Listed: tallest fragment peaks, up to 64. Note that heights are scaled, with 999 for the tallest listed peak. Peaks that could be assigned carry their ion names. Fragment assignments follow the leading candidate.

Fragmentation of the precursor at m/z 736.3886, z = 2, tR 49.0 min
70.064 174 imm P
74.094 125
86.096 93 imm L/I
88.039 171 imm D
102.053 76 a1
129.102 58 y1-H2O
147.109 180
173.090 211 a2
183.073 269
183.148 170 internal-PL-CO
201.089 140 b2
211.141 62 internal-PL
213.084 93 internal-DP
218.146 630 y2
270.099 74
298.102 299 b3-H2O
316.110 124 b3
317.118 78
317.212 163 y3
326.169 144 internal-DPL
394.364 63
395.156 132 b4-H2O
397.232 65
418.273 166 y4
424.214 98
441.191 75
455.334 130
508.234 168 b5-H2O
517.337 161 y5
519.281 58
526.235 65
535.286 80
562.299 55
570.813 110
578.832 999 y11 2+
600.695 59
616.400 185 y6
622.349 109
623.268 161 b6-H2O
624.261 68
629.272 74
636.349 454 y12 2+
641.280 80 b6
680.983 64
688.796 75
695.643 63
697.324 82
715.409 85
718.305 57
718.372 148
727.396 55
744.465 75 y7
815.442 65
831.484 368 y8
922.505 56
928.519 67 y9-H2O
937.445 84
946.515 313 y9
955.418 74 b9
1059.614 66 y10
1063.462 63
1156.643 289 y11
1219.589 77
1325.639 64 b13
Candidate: EADPLDSQVVTVAK
Reliability: 0.99
Theoretical neutral mass: 1470.7566 Da
Precursor mass error: +4.1 ppm
Intensity explained: 70%
Cleavages seen: 12 of 13
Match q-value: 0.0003
Source protein: IAA-amino acid hydrolase ILR1-like 4 (L484_008120, W9QMT6)
Protein positions: 260-273

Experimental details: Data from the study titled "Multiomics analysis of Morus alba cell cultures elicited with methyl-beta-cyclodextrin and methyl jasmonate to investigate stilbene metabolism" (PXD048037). The specimen is from Morus alba. Experimental condition: material: suspension culture cells; extract: total protein, phenol extraction, tryptic digest. Protease for the digest: trypsin. MS instrument: 6550 iFunnel Q-TOF LC/MS | fragmentation: CID.